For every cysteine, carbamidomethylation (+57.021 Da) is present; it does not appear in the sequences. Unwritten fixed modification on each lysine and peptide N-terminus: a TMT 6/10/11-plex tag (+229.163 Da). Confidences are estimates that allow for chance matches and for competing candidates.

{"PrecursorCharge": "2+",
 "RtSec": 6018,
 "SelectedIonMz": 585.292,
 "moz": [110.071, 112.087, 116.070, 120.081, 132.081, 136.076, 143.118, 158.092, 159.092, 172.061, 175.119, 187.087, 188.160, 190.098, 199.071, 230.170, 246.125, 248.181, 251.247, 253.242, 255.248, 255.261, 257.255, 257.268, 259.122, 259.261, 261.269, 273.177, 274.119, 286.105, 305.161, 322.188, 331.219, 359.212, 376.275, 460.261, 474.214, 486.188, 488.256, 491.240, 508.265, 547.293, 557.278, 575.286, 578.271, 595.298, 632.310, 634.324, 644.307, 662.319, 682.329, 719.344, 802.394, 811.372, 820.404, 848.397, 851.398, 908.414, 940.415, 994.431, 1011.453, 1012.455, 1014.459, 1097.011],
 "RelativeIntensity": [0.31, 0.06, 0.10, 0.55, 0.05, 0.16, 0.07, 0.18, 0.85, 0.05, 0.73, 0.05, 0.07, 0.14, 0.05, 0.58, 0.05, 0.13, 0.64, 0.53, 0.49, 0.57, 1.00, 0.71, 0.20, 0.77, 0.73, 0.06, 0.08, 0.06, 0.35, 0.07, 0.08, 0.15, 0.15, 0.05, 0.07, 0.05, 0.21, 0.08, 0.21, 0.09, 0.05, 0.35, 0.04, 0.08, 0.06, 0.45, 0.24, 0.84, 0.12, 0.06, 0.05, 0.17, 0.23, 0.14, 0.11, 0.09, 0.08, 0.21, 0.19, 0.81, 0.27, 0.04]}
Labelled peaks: 159.092 is Imm-W | 662.319 is b4 | 175.119 is y1 | 230.170 is tag ion | 120.081 is Imm-F | 634.324 is a4 | 305.161 is y2-NH3 | 575.286 is b3 | 644.307 is b4-H2O | 820.404 is a5 | 508.265 is y3 | 488.256 is b2 | 158.092 is y1-NH3 | 811.372 is y6 | 359.212 is b1 | 848.397 is b5 | 682.329 is y5 | 547.293 is a3 | 595.298 is y4 | 331.219 is a1 | 491.240 is y3-NH3 | 322.188 is y2 | 112.087 is Imm-R-NH3 | 460.261 is a2 | 557.278 is b3-H2O | 578.271 is y4-NH3
Top hit: EESSWFR
Chance of being right: 0.99
Modifications: only the fixed ones | Elemental formula: C50[13C]4H77N12[15N]O16 | Calculated mass: 1168.5716 Da | Intensity explained: 43% | Bond coverage: 6 of 6 | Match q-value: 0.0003

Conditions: Biological source: Mytilus galloprovincialis. Experimental condition: material: oocytes; multiplexed conditions: seawater control, DMSO 1.5 M, ethylene glycol 1.5 M, each cryoprotectant with flash freezing or monitored slow freezing; fraction: 3. The enzyme used for digestion was trypsin. Data were collected on LTQ Orbitrap Elite.